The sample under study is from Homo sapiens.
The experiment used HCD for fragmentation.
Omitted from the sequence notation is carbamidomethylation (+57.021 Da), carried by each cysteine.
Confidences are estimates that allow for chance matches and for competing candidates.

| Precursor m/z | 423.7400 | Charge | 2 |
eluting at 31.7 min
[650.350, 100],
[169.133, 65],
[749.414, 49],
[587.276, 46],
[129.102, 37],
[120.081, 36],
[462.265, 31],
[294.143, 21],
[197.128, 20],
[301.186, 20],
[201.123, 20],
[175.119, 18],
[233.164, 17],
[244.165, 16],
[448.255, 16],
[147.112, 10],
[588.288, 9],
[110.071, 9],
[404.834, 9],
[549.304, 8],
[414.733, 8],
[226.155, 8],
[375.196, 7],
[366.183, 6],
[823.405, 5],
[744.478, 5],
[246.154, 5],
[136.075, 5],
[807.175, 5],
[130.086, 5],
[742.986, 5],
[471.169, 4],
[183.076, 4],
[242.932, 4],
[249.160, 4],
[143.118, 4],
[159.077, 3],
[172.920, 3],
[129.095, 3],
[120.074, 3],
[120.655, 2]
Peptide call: PVTTFGPK
Probability: 99%
Mods: none | Calculated mass: 845.4647 Da | Precursor mass error: +0.9 ppm | Cleavages seen: 7 of 7 | Protein match: NAD kinase (NADK, O95544) | Species: Homo sapiens
Peak assignments:
* 120.08 = imm. F
* 129.10 = y1-H2O
* 130.09 = y1-NH3
* 147.11 = y1
* 169.13 = a2
* 197.13 = b2
* 201.12 = VT internal
* 226.16 = y2-H2O
* 244.17 = y2
* 301.19 = y3
* 414.73 = precursor-H2O²⁺
* 448.26 = y4
* 549.30 = y5
* 650.35 = y6
* 749.41 = y7